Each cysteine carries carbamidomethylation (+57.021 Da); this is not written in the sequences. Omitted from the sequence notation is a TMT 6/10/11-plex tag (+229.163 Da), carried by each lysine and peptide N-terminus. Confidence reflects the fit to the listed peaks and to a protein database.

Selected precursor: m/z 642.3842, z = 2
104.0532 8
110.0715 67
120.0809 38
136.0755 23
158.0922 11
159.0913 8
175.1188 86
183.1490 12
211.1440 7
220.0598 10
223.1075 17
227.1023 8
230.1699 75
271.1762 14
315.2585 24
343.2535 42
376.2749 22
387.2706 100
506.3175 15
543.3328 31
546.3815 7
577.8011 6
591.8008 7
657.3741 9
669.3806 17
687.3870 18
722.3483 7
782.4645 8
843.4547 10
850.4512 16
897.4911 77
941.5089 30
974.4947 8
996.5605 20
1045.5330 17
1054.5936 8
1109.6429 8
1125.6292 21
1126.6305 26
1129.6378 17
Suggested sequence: IYYLDVLR, 0.99
Formula: C59[13C]4H99N12[15N]O15; Bond coverage: 7 of 7; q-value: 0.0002; Residues the ladder does not order: none
Explained peaks:
y1 175.1188
y3 387.2706
y7 941.5089
b1 343.2535
b2 506.3175
b3 669.3806
b4 782.4645
b5 897.4911
b6 996.5605
b7 1109.6429
y1-NH3 158.0922
y2-NH3 271.1762
a1 315.2585
imm. Y 136.0755
intact tag 230.1699

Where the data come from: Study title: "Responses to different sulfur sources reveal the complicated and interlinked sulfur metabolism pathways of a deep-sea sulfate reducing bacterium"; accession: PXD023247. Taxon: Oceanidesulfovibrio marinus. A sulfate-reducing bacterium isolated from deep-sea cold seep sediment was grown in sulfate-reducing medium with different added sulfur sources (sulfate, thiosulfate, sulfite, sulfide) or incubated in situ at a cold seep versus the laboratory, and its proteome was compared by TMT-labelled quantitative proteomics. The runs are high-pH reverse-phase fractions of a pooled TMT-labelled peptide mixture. Protease used: trypsin. The spectra come from Q Exactive Plus, and fragmentation was by HCD.